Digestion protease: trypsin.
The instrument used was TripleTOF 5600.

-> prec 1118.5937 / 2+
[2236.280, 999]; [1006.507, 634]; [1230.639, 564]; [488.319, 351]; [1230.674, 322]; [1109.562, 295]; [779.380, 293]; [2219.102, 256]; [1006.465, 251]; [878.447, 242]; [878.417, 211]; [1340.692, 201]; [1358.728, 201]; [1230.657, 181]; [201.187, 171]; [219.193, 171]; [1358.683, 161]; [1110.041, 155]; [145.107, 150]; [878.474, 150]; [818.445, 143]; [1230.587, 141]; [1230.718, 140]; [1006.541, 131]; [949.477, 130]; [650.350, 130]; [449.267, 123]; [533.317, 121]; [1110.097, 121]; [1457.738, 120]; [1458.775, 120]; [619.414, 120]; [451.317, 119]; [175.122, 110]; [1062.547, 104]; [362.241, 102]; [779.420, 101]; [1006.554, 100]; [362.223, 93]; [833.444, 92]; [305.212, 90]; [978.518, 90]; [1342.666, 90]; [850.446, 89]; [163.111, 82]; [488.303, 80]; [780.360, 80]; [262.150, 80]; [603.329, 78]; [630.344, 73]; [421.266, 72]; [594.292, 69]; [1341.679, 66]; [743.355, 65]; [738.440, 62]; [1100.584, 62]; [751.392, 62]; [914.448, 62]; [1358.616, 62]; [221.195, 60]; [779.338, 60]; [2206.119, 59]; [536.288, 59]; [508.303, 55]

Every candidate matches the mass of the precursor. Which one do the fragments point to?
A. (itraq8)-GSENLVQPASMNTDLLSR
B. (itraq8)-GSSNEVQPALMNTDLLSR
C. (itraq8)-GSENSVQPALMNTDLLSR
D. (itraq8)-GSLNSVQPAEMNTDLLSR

B fits best.

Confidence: high
Peak assignments:
* 175.122 = y1
* 262.150 = y2
* 305.212 = whole tag
* 421.266 = a2
* 449.267 = b2
* 488.319 = y4
* 508.303 = a3
* 536.288 = b3
* 650.350 = b4
* 751.392 = a5
* 779.380 = b5
* 818.445 = y7
* 878.447 = b6
* 949.477 = y8
* 978.518 = a7
* 1006.507 = b7
* 1062.547 = y9
* 1109.562 = prec-H2O++
* 1230.657 = y11
* 1340.692 = y12-H2O
* 1341.679 = y12-NH3
* 1358.728 = y12